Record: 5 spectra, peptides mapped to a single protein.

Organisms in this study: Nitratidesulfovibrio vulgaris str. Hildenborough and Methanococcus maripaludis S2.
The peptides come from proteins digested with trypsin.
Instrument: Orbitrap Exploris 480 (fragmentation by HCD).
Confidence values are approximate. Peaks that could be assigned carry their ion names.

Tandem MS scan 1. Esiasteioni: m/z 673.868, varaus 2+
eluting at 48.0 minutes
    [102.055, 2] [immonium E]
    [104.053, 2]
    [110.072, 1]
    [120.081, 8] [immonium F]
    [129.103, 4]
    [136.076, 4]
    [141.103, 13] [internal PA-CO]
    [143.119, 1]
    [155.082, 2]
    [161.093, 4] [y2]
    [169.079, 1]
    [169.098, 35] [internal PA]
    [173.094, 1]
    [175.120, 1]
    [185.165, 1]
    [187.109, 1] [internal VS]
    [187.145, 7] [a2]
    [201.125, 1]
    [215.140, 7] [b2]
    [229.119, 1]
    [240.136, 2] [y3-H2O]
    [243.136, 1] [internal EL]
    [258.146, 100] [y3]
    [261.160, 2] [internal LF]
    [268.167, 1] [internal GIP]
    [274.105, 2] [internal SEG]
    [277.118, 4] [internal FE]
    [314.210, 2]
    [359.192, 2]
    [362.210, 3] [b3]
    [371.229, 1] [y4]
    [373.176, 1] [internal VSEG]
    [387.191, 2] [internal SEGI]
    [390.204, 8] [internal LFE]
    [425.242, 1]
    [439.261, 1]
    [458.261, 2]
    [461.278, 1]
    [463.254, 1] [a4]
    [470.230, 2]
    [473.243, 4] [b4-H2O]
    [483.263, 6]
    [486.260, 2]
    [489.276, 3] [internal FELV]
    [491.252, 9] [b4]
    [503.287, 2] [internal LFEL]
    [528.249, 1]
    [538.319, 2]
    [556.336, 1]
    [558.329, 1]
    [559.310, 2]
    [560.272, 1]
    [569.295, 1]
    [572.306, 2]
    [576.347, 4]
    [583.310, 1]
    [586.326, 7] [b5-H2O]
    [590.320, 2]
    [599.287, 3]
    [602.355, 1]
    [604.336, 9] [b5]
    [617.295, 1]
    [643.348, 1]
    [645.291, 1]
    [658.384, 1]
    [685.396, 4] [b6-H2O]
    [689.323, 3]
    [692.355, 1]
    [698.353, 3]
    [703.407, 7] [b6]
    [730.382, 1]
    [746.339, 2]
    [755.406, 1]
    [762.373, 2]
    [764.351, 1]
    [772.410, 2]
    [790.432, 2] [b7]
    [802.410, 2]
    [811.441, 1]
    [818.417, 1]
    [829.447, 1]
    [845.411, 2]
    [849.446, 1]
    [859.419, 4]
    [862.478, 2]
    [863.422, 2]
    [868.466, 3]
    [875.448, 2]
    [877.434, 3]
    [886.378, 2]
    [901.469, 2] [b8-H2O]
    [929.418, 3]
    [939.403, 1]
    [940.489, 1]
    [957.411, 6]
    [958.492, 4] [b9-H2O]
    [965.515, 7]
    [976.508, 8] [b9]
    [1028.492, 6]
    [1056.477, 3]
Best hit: TLFELVSEGIPAA - 0.99

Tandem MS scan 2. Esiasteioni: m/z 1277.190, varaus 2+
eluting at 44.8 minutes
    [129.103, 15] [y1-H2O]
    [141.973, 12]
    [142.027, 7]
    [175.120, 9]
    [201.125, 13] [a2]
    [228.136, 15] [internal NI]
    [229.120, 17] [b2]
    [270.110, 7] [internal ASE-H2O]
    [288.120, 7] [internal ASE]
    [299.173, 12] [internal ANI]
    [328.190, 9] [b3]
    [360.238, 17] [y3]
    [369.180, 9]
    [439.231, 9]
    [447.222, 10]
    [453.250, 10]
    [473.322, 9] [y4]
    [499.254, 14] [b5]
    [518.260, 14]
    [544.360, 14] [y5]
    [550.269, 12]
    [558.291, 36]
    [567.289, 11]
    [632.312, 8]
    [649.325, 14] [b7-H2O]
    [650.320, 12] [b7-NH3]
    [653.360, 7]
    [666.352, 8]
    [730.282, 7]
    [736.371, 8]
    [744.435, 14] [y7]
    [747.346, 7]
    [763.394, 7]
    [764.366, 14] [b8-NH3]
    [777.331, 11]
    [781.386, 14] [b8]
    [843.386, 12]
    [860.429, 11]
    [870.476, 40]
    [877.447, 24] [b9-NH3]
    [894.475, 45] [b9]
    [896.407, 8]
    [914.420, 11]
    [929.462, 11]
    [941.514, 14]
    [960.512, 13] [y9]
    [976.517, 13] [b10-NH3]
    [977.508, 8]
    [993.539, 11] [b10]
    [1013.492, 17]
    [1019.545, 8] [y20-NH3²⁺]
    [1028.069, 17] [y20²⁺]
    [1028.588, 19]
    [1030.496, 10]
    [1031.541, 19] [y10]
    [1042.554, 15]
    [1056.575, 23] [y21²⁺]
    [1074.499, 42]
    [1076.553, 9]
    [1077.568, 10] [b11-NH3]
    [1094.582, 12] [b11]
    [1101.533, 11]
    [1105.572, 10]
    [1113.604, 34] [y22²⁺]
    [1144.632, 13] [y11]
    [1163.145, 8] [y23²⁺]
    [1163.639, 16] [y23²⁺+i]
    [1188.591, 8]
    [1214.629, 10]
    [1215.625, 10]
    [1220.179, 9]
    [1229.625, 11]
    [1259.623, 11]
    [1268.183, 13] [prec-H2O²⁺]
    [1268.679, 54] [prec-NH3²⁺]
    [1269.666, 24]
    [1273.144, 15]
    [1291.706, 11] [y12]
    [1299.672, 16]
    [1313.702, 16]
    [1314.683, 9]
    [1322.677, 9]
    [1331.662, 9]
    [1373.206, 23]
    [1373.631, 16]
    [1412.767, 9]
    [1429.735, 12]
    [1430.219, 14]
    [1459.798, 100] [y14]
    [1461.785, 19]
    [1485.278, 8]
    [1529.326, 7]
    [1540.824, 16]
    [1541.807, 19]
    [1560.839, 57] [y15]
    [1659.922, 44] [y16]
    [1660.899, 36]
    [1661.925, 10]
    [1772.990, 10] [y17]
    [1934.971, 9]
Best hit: DLVNGPANIVTPAFLASEAEALGRK - 0.99

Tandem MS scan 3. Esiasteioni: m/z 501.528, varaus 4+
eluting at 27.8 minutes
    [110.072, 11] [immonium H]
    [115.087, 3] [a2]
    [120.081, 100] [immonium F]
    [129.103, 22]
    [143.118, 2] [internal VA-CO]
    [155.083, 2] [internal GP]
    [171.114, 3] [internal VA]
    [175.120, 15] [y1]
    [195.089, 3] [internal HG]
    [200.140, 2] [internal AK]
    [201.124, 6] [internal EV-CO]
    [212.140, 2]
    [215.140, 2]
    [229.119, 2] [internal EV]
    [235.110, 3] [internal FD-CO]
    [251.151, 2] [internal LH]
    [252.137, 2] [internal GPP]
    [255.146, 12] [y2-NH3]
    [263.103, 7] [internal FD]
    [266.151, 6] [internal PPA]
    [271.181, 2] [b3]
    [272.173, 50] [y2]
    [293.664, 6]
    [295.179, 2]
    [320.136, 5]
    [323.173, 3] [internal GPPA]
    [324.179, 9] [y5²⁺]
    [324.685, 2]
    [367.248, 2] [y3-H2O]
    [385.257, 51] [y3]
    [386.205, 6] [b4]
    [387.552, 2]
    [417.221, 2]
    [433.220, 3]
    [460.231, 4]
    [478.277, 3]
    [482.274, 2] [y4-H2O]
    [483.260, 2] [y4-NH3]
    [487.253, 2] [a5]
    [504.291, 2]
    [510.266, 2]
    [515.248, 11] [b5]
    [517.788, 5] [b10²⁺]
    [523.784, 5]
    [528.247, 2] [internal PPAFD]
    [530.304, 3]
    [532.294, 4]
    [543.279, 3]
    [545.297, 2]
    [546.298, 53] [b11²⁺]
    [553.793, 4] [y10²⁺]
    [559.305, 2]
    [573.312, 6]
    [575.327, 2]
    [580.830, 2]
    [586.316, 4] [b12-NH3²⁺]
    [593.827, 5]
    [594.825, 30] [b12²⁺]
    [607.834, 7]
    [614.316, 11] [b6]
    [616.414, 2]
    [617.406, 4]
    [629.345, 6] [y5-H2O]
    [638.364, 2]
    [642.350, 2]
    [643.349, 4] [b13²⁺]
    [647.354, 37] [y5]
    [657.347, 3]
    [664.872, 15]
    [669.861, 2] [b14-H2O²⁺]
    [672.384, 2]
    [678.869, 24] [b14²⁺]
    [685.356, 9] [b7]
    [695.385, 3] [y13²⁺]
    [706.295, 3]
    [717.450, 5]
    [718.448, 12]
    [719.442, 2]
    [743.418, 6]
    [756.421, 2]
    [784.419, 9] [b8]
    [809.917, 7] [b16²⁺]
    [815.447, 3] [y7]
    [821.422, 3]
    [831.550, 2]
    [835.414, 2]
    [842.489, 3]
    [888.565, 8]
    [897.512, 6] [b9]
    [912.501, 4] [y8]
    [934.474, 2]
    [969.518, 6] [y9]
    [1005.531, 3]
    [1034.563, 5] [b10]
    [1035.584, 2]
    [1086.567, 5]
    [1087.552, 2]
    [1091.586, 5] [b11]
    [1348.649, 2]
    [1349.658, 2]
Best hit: AAKDEVAVLHGPPAFDIPR - 0.99

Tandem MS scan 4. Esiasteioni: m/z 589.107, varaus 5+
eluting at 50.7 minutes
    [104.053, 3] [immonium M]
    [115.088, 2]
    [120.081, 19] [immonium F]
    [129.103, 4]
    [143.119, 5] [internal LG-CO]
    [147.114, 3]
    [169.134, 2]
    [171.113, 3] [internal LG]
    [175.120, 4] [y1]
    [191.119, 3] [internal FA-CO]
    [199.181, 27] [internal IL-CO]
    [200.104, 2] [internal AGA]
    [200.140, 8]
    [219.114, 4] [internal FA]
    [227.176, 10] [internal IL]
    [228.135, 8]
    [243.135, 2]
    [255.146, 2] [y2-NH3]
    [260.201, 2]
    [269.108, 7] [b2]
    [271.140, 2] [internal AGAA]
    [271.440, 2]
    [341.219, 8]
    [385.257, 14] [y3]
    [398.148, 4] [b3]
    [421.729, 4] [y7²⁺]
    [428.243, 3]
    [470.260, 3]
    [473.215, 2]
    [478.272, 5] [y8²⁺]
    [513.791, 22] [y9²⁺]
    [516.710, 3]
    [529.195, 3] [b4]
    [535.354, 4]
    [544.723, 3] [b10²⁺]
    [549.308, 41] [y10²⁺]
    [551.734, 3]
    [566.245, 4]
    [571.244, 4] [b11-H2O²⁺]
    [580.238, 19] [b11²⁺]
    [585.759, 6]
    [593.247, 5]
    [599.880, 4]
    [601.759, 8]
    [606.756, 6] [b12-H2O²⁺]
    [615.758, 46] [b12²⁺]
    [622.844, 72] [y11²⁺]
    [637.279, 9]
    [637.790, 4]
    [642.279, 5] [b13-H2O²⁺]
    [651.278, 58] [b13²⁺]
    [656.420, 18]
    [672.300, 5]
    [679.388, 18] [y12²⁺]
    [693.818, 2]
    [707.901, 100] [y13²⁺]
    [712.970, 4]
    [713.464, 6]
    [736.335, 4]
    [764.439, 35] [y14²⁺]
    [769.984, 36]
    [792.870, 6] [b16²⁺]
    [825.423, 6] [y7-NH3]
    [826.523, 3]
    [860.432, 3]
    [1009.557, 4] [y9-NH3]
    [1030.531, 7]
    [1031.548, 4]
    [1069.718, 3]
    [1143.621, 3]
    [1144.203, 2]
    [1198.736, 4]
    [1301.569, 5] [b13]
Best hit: MHEMKGDMAGAAAILGLFAALGERDLPR - 0.99

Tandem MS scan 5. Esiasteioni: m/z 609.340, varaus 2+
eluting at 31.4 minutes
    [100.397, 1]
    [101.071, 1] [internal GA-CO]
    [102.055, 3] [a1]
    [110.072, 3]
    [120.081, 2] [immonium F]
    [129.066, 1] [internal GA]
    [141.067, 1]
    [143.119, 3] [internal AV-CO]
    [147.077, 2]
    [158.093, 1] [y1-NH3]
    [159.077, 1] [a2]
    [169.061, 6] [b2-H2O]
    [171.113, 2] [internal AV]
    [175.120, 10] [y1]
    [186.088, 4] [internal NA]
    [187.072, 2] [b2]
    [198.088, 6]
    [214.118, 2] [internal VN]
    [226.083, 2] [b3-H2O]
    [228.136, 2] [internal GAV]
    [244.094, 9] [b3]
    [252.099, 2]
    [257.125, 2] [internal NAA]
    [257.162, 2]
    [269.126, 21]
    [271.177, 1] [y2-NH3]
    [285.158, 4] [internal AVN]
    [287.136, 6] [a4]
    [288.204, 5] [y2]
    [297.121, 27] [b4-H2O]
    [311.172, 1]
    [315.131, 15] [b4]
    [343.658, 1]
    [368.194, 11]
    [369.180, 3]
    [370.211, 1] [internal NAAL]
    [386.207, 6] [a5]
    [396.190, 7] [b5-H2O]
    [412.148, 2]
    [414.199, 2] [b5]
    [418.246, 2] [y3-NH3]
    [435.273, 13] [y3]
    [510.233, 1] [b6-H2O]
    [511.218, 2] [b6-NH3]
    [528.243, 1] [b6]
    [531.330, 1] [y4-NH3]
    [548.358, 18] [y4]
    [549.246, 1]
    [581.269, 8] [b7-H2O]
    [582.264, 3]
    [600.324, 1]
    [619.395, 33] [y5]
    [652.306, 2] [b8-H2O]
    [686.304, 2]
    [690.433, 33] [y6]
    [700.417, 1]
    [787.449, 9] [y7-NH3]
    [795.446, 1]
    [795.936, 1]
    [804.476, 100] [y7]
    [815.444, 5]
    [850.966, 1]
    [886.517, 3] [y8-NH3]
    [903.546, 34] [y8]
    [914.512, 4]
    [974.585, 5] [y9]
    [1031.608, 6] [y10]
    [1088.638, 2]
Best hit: EGGAVNAALFLR - 0.99

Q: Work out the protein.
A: Probable cytosol aminopeptidase (pepA, Q72F03, Nitratidesulfovibrio vulgaris).

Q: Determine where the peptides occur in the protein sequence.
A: AAKDEVAVLHGPPAFDIPR (53-71), DLVNGPANIVTPAFLASEAEALGRK (192-216), MHEMKGDMAGAAAILGLFAALGERDLPR (288-315), EGGAVNAALFLR (446-457), TLFELVSEGIPAA (495-507).

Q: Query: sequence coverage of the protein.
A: 97 of the 507 residues, or 19%.